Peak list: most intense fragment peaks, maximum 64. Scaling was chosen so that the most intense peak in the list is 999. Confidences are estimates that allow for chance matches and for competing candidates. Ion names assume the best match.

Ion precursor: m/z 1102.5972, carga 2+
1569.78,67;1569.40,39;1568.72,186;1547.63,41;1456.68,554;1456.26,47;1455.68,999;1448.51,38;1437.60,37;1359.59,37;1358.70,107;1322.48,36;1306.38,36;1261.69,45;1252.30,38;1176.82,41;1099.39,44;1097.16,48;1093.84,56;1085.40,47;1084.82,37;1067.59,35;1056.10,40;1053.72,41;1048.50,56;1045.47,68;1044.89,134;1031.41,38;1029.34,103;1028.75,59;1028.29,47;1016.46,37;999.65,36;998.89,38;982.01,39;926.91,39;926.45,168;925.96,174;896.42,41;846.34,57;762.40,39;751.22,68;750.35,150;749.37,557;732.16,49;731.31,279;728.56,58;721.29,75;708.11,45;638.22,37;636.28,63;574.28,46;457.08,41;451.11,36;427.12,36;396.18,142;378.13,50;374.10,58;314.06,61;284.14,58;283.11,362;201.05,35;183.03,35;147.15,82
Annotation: 147.15 (y1 +K); 374.10 (y3 +NL); 574.28 (y5 +SL); 1261.69 (y12); 1358.70 (y13 +P); 1455.68 (y14 +P); 728.56 (y14^2); 1568.72 (y15 +L); 925.96 (y18^2 +PGK); 451.11 (b4); 636.28 (b6 +GK); 749.37 (b7 +L); 846.34 (b8 +P); 1029.34 (b20^2); 1437.60 (y14-H2O); 731.31 (b7-H2O); 926.45 (b9-NH3); 721.29 (a7); 732.16 (b7-H2O isotope); 750.35 (b7 isotope); 1359.59 (y13 isotope)
Interpretation: [Gln->pyro-Glu]-QLEPGKLPPAGETVTESLNLK (very strong, 99%)
Elemental formula: C98H162N24O33 | Theoretical neutral mass: 2203.1736 Da | Error: +2.8 ppm | Bonds covered: 9 of 20 | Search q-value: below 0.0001 | Taxon: Mus musculus | Neutral mass: 2203.180 Da | Stretches of unproven order: Q1-E3, G5-K6, A10-E16, S17-L18, N19-L20

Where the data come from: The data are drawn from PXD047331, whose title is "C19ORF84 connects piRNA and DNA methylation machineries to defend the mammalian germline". organism=Mus musculus. HA immunoprecipitation, on-bead/in-solution tryptic digestion, StageTip cleanup; 50 cm EASY-Spray C18, 190 min gradient on Ultimate 3000 coupled to Orbitrap Fusion Lumos, HCD with ion trap MS2. Proteins were cut into peptides with trypsin. Recorded with HCD fragmentation (instrument: Orbitrap Fusion Lumos). Fragments were measured at unit resolution, so match them within 0.5 m/z.